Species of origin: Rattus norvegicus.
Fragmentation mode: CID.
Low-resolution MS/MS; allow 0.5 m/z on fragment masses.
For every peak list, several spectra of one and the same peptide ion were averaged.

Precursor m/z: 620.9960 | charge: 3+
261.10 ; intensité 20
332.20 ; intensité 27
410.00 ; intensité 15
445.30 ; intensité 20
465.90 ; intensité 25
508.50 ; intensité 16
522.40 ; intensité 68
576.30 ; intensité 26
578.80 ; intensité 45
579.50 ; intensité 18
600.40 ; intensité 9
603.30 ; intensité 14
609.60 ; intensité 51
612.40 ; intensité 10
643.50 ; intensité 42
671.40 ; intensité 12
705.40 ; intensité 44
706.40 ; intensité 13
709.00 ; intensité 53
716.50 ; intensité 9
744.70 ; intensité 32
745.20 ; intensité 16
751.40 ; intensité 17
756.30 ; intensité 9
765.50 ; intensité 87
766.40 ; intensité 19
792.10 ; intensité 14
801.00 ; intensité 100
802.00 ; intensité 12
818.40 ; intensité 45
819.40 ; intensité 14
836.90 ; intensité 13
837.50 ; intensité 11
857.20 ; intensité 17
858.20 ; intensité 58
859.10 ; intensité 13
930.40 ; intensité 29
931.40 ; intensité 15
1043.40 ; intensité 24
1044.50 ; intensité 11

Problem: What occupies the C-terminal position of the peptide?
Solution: Lysine, written K.

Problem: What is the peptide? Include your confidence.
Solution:
* TSAGDKGVDVIIEMLANK	0.99

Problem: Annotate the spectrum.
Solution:
261.10: y2+
332.20: y3+
445.30: y4+
465.90: b10++
522.40: b11++
576.30: y5+
578.80: b12++
643.50: b13++
705.40: y6+
706.40: y6+ 13C
709.00: b14++
765.50: b15++
801.00: b16++
818.40: y7+
819.40: y7+ 13C
836.90: y16++
858.20: b17++
930.40: b10+
1043.40: b11+
1044.50: b11+ 13C